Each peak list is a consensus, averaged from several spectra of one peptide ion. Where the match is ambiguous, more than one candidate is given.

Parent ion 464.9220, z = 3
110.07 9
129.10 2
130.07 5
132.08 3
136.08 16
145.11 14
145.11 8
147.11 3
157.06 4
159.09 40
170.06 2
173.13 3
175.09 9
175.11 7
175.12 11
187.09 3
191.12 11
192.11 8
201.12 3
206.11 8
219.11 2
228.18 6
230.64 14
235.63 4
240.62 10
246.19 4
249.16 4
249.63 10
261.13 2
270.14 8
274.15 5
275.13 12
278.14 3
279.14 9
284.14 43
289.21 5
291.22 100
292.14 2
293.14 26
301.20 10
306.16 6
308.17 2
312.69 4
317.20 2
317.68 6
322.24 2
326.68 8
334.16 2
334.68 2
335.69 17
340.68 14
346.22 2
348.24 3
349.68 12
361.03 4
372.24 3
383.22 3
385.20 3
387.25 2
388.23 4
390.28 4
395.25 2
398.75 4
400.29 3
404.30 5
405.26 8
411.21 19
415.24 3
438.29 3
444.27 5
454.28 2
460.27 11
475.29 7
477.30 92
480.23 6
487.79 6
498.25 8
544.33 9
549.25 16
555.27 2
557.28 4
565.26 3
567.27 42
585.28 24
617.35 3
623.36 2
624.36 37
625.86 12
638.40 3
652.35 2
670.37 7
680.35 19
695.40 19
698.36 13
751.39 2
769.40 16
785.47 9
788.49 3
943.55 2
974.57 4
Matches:
* (itraq4)-EHSSLAFWK(itraq4) (confident)
Modified residues: an iTRAQ 4-plex tag on the N-terminus and an iTRAQ 4-plex tag on K9
Intensity explained: 67%
Cleavages seen: 8 of 8
Order taken from the database: none
Fragment ions: 291.22 is y1, 477.30 is y2, 624.36 is y3, 312.69 is y3++, 695.40 is y4, 274.15 is b1, 411.21 is b2, 206.11 is b2++, 498.25 is b3, 249.63 is b3++, 585.28 is b4, 293.14 is b4++, 698.36 is b5, 349.68 is b5++, 769.40 is b6, 385.20 is b6++, 460.27 is y2-NH3, 230.64 is y2-NH3++, 480.23 is b3-H2O, 240.62 is b3-H2O++, 567.27 is b4-H2O, 284.14 is b4-H2O++, 680.35 is b5-H2O, 340.68 is b5-H2O++, 751.39 is b6-H2O, 383.22 is a2, 557.28 is a4, 670.37 is a5, 173.13 is int(SL-CO), 191.12 is int(AF-CO), 201.12 is int(SL), 219.11 is int(AF), 306.16 is int(FW-CO), 334.16 is int(FW), 110.07 is immonium H, 159.09 is immonium W, 145.11 is whole tag

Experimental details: This sample is of Plasmodium falciparum origin. Fragment ions were generated by HCD.